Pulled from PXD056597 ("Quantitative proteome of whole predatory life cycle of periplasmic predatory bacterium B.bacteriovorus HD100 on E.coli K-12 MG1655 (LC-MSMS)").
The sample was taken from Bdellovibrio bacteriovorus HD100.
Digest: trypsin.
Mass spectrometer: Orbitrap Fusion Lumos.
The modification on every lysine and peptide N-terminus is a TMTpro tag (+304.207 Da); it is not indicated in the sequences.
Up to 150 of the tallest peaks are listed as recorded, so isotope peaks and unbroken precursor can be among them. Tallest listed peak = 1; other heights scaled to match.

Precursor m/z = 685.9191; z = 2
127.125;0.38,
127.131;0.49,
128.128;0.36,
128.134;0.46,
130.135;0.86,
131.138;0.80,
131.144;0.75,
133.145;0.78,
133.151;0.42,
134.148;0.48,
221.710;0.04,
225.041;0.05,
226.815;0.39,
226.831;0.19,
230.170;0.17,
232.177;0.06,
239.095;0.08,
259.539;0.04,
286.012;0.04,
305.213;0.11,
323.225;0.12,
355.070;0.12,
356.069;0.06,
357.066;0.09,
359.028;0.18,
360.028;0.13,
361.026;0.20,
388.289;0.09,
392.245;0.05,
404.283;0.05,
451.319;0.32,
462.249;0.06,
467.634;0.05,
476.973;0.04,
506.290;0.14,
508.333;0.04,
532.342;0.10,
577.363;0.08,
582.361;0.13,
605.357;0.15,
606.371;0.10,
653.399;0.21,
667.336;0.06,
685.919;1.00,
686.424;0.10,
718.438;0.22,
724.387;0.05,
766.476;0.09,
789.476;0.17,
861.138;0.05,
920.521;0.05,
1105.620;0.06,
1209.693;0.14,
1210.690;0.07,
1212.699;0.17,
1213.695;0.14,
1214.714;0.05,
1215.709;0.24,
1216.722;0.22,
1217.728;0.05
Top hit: SNVIAMK
Estimated probability: 99%
Mods: only the fixed ones; Chemical formula: C48[13C]14H109N11[15N]4O16S; Precursor mass error: -0.9 ppm; Explained intensity: 69%; Bonds covered: 6 of 6; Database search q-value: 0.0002; Protein: Methyl accepting chemotaxis protein (tsr, Q6MMZ7); Location: 498-504; Organism: Bdellovibrio bacteriovorus; Order not fixed by the main ion series: none
Explained peaks:
- y1, 451.319
- y2, 582.361
- y3, 653.399
- y4, 766.476
- b1, 392.245
- b2, 506.290
- b3, 605.357
- b4, 718.438
- b5, 789.476
- b6, 920.521
- a3, 577.363
- precursor(2+), 685.919
- tag ion, 305.213
- reporter, 127.125
- reporter, 127.131
- reporter, 128.128
- reporter, 128.134
- reporter, 130.135
- reporter, 131.138
- reporter, 131.144
- reporter, 133.145
- reporter, 133.151
- reporter, 134.148
- precursor(2+) 13C, 686.424